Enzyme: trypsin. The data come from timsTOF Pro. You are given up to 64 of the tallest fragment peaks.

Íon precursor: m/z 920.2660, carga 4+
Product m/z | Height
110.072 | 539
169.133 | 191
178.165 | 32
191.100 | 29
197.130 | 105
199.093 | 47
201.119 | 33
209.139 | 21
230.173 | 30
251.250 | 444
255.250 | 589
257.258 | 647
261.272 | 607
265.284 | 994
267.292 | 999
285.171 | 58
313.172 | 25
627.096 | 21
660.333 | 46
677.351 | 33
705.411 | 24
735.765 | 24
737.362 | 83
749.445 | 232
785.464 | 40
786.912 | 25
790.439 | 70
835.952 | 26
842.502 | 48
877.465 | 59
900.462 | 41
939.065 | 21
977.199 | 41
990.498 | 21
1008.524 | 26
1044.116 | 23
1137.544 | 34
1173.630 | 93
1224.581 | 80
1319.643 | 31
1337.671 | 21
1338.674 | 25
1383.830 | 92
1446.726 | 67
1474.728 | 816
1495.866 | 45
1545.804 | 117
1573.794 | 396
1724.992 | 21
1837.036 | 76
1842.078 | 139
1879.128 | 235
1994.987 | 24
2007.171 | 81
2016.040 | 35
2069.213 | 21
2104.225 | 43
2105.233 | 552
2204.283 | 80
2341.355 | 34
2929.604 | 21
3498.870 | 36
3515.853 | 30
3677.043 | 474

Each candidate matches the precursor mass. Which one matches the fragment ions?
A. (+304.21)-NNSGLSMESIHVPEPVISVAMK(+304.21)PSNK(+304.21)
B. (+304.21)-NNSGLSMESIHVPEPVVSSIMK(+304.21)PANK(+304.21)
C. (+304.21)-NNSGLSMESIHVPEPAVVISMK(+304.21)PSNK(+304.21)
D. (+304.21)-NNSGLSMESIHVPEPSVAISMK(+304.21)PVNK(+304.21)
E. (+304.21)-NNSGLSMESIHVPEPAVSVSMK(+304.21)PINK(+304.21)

Choice A ((+304.21)-NNSGLSMESIHVPEPVISVAMK(+304.21)PSNK(+304.21)).

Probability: 0.90
Peak annotations: 110.072 -> imm H, 660.333 -> b4-NH3, 677.351 -> b4, 749.445 -> y4, 785.464 -> y9^2, 790.439 -> b5, 877.465 -> b6, 900.462 -> b14^2, 977.199 -> b22^3, 990.498 -> b7-H2O, 1008.524 -> b7, 1044.116 -> y14-H2O^2, 1137.544 -> b8, 1224.581 -> b9, 1319.643 -> b10-H2O, 1337.671 -> b10, 1338.674 -> b10 13C, 1383.830 -> y7, 1446.726 -> a11, 1474.728 -> b11, 1545.804 -> a12, 1573.794 -> b12, 1879.128 -> y12, 2105.233 -> y14, 2204.283 -> y15, 2341.355 -> y16, 2929.604 -> b22